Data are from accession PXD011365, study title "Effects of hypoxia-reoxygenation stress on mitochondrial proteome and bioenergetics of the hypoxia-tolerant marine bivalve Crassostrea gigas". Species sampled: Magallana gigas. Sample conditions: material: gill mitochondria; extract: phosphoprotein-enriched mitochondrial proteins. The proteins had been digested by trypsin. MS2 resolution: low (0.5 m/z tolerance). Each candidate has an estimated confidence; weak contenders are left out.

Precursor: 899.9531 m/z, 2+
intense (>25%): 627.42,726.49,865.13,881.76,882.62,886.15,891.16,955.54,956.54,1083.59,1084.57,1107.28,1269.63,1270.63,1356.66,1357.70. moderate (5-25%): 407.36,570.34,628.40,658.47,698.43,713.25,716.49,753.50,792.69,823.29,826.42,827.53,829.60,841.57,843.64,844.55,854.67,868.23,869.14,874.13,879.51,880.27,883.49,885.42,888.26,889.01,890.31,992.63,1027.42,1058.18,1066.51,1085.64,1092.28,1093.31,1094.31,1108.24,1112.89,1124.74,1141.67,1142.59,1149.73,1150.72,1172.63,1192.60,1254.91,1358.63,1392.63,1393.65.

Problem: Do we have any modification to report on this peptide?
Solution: Negative.

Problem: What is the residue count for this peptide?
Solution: 15 residues in total.

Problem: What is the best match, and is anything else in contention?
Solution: LTDLSWQNDVGYFIK
Confidence: 99%

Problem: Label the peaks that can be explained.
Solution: 407.36 -> y3, 570.34 -> y4, 627.42 -> y5, 726.49 -> y6, 841.57 -> y7, 955.54 -> y8, 1083.59 -> y9, 1269.63 -> y10, 1356.66 -> y11, 843.64 -> y14++, 716.49 -> b6, 844.55 -> b7, 1172.63 -> b10, 1392.63 -> b12, 698.43 -> b6-H2O, 826.42 -> b7-H2O, 827.53 -> b7-NH3, 891.16 -> precursor-H2O++, 628.40 -> y5 M+1, 956.54 -> y8 M+1, 1084.57 -> y9 M+1, 1270.63 -> y10 M+1, 1357.70 -> y11 M+1, 1393.65 -> b12 M+1

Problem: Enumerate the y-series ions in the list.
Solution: y3, y4, y5, y6, y7, y8, y9, y10, y11 and y14.

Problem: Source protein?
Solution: Uncharacterized protein (A0A8W8IVL7), residues 112 to 126 (shared; other genes: 1).

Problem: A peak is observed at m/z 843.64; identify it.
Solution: m/z 843.64 is y14++: the last 14 residues (TDLSWQNDVGYFIK), charge 2+.

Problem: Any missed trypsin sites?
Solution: None present.